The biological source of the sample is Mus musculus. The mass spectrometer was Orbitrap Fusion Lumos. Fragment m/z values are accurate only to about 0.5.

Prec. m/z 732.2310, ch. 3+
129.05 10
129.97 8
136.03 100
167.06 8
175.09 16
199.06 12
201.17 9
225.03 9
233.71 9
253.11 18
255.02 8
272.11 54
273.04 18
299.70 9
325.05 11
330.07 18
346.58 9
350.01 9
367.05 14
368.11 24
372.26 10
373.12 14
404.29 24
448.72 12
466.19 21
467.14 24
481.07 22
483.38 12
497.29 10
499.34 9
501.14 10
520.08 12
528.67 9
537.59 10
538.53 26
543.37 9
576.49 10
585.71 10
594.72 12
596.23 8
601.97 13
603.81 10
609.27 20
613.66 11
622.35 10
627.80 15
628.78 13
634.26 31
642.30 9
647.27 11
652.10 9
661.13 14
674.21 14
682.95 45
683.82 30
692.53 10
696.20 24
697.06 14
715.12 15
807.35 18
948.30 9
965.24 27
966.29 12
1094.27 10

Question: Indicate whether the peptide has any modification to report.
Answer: Yes, this peptide carries phosphorylation on T6, phosphorylation on S9 and phosphorylation on S10.

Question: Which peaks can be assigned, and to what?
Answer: y1 +R (175.09), y2 +P (272.11), y4 +GH (466.19), y4++ (233.71), y6 +DD (696.20), b2 +HD (253.11), b3 +D (368.11), b4 +L (481.07), b5 +Q (609.27), y8-H3PO4++ (448.72), b6-H3PO4++ (346.58), b7-H3PO4++ (404.29), a2 (225.03)

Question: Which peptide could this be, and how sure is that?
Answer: HDDLQT(+79.97)DES(+79.97)S(+79.97)MDDGHPR
Confidence: very strong

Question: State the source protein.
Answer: Ran-binding protein 10 (Ranbp10, Q6VN19), residues 481 to 497.